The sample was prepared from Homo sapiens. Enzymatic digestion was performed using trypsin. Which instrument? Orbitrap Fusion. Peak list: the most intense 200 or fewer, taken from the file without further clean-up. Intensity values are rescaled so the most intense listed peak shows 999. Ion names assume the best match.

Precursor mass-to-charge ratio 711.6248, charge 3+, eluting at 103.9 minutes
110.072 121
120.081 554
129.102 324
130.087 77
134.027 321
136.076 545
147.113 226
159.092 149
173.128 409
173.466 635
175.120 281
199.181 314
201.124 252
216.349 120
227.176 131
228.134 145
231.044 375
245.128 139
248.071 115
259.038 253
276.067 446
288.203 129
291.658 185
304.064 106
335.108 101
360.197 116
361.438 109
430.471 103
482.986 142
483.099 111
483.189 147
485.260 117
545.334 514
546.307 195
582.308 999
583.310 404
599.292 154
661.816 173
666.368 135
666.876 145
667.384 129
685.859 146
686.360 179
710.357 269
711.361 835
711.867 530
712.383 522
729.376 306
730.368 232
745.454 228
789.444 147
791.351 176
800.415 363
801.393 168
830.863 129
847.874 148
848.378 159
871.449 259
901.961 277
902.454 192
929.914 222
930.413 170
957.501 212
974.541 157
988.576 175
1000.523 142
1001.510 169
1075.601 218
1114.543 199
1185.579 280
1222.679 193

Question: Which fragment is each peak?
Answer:
175.12 → y1 +R
485.26 → y3 +FY
582.31 → y4 +P
291.66 → y4²⁺
729.38 → y5 +F
800.42 → y6 +A
871.45 → y7 +A
1114.54 → y9 +NE
1185.58 → y10 +A
661.82 → y11²⁺ +H
847.87 → y14²⁺ +NC(+58.01)P
276.07 → b2 +C(+58.01)N
259.04 → b2-NH3
134.03 → a1
248.07 → a2
110.07 → immonium H
120.08 → immonium F
136.08 → immonium Y
583.31 → y4 isotope
848.38 → y14²⁺ isotope

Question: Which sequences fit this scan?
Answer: C(+58.01)NYNC(+58.01)PHANEAAFPFYR
Estimated confidence: almost certain

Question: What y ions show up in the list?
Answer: y1, y3, y4, y5, y6, y7, y9, y10, y11 and y14.

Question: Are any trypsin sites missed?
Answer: None present.

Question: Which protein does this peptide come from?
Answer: CCN family member 1 (CCN1, O00622), residues 355 to 371.